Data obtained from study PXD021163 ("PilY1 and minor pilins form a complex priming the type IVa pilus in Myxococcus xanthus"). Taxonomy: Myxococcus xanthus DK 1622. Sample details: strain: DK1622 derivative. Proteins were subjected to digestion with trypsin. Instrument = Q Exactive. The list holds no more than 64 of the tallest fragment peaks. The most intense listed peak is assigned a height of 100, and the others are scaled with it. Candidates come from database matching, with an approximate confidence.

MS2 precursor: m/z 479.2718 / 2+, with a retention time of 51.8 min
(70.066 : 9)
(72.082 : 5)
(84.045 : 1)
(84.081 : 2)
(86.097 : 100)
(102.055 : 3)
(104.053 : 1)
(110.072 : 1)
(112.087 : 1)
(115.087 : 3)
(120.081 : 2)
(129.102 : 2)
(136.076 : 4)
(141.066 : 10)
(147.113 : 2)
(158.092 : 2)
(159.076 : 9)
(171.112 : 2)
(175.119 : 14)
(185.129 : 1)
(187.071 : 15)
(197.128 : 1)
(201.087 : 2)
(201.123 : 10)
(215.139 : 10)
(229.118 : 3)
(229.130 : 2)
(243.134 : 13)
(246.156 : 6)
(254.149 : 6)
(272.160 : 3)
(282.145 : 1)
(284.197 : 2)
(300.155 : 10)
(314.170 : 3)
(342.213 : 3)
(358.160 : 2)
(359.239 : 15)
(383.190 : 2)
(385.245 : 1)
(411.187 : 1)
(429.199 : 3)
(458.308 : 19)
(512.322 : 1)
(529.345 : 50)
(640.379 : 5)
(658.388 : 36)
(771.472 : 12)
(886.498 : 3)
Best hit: ADLEAVLAR
Estimated probability: 99%
Competing matches: -
Calculated monoisotopic mass: 956.5291 Da | Error: -0.1 ppm | Matched intensity: 89% | Protein: Hydroxymethylglutaryl-CoA synthase (mvaS, Q1D4I1) | Residues: 364-372 | Protein's organism: Myxococcus xanthus | Observed mass: 956.529 Da | Residues the ladder does not order: none
Annotation: 72.082 imm. V; 84.045 imm. E-H2O; 86.097 imm. L/I; 102.055 imm. E; 112.087 imm. R-NH3; 158.092 y(1)-NH3; 159.076 a(2); 171.112 internal AV; 175.119 y(1); 185.129 internal LA; 187.071 b(2); 201.087 internal EA; 201.123 internal DL-CO; 215.139 internal LE-CO; 229.118 internal DL; 229.130 y(2)-NH3; 243.134 internal LE; 246.156 y(2); 272.160 a(3); 282.145 b(3)-H2O; 284.197 internal AVL; 300.155 b(3); 314.170 internal LEA; 342.213 y(3)-NH3; 358.160 internal DLE; 359.239 y(3); 411.187 b(4)-H2O; 429.199 b(4); 458.308 y(4); 512.322 y(5)-NH3; 529.345 y(5); 640.379 y(6)-H2O; 658.388 y(6); 771.472 y(7); 886.498 y(8)